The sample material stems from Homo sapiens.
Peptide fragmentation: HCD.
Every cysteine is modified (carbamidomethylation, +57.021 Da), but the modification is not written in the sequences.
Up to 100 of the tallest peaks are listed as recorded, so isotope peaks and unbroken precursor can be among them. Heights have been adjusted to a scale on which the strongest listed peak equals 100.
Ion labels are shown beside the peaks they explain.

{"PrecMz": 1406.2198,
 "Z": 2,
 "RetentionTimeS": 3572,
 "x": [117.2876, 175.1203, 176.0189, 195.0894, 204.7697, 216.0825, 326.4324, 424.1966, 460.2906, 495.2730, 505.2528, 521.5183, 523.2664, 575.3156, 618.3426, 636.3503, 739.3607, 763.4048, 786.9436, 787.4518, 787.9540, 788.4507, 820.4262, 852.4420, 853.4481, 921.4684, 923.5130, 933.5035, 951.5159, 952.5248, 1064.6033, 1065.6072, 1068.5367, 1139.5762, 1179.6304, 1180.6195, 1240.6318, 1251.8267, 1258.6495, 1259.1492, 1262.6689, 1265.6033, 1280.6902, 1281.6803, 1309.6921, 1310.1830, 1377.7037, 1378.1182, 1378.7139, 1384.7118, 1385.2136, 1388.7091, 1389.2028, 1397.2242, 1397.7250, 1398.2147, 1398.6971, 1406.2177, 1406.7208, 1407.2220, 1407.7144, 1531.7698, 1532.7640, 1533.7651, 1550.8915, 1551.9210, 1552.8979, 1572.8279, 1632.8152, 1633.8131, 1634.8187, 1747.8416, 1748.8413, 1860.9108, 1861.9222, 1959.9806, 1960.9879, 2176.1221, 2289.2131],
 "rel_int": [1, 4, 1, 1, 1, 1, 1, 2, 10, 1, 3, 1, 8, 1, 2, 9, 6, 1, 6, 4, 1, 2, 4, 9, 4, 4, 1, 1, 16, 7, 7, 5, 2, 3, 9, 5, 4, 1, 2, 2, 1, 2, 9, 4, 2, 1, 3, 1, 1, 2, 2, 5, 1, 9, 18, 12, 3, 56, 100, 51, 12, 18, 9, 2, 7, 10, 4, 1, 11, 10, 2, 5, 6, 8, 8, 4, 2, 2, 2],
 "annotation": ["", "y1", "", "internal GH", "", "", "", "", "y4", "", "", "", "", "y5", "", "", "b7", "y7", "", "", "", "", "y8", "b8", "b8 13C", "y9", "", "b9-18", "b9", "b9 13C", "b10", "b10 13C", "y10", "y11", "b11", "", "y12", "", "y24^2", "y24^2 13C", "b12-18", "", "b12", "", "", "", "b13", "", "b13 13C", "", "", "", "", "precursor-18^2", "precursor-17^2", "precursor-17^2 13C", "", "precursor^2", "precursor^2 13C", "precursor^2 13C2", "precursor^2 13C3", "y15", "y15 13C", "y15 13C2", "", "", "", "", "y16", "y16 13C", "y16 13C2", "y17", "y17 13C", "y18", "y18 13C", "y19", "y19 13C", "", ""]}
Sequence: HTGAVLCLVLDTPGHTAFTGSTDATIR
Est. probability: 0.99
Mods: only the fixed ones; Formula: C121H195N35O40S; Precursor error: +8.1 ppm; Species: Homo sapiens; Observed mass: 2810.425 Da